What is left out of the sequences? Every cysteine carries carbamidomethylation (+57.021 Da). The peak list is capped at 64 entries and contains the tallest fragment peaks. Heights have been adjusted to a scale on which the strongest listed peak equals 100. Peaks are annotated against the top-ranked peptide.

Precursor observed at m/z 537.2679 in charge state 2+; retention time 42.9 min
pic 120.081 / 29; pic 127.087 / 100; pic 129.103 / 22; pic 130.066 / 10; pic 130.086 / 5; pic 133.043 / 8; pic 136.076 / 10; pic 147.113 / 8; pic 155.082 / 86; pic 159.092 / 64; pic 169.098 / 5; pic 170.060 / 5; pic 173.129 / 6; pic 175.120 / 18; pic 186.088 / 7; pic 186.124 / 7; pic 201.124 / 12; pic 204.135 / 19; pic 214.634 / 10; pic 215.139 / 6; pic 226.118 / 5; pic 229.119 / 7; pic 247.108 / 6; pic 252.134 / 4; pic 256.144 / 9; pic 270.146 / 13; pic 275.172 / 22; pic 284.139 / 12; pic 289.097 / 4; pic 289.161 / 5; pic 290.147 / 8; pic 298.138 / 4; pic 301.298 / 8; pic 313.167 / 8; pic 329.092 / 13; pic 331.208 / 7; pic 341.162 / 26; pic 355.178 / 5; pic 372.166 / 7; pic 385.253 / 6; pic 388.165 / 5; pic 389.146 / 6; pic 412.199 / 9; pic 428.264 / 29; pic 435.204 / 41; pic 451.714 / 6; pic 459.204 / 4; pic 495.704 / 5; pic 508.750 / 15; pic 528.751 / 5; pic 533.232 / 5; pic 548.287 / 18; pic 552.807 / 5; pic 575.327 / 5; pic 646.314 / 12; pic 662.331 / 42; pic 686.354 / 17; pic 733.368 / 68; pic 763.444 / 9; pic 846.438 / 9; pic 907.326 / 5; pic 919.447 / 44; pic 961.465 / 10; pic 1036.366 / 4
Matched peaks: y1 +K at 147.113 | y2 +G at 204.135 | y3 +A at 275.172 | y4 +C at 435.204 | y5 +I at 548.287 | y6 +N at 662.331 | y7 +A at 733.368 | y8 +W at 919.447 | y9++ +P at 508.750 | b2 +GP at 155.082 | b3 +W at 341.162 | b4 +A at 412.199 | y1-H2O at 129.103 | y1-NH3 at 130.086 | y2-H2O at 186.124 | y8-NH3++ at 451.714 | a2 at 127.087 | a3 at 313.167 | prec-NH3++ at 528.751 | internal-AN at 186.088 | internal-PW-CO at 256.144 | internal-PW at 284.139 | internal-CAG at 289.097 | internal-PWA at 355.178 | internal-WAN at 372.166 | internal-NIC at 388.165 | internal-ANIC at 459.204 | C(cam) immonium at 133.043 | W immonium at 159.092
Assignment: GPWANICAGK - 99%
PTMs: only the fixed ones
Chemical formula: C47H72N14O13S
Calculated mass: 1072.5124 Da
Error: +8.2 ppm
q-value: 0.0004
Protein's organism: Homo sapiens
Observed mass: 1072.521 Da
Order not fixed by the main ion series: none

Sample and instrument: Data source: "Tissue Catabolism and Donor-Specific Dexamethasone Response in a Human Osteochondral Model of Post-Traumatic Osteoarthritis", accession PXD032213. Organism of origin: Homo sapiens. Recorded for this sample: material: articular cartilage; clinical group: normal (Collins grade 0-1); treatment: no treatment; time: 21 days culture; medium: low-glucose phenol red-free DMEM. Digestion: trypsin. Mass spectrometer: Q Exactive HF-X. Fragmentation method: HCD.